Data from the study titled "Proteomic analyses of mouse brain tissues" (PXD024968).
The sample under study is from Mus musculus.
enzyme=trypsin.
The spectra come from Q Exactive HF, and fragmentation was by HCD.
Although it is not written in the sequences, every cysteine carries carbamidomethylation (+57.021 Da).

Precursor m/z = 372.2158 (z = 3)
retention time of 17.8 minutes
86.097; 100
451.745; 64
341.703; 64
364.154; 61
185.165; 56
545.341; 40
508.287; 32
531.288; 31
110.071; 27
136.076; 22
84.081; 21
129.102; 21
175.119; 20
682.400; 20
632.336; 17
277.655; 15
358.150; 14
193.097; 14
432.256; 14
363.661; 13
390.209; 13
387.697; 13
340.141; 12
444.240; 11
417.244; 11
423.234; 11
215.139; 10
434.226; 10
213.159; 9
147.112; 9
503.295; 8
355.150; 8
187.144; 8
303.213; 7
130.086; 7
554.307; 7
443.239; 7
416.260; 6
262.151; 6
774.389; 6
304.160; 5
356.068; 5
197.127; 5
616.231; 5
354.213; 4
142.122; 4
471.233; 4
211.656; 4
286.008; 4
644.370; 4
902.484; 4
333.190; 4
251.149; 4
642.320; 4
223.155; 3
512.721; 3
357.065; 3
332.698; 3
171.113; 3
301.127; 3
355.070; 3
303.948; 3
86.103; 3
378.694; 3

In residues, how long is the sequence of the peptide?
Residue count: 9.

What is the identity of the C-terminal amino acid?
Lysine (K)

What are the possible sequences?
VIGYHLERK
ID confidence: 0.99

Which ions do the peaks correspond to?
y1 = 147.112, y2 = 303.213, y3 = 432.256, y4 = 545.341, y5 = 682.400, y5++ = 341.703, y6++ = 423.234, y7 = 902.484, y7++ = 451.745, y8++ = 508.287, b2 = 213.159, y1-H2O = 129.102, y1-NH3 = 130.086, y5-H2O++ = 332.698, b6-H2O++ = 333.190, a2 = 185.165, int IG = 171.113, int HL-CO = 223.155, int HL = 251.149, int YH = 301.127, int GYH = 358.150, int IGYH = 471.233, imm K-NH3 = 84.081, imm L/I = 86.097, imm H = 110.071, imm Y = 136.076

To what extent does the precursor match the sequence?
The deviation from the calculated m/z of 372.2171 is -3.5 ppm.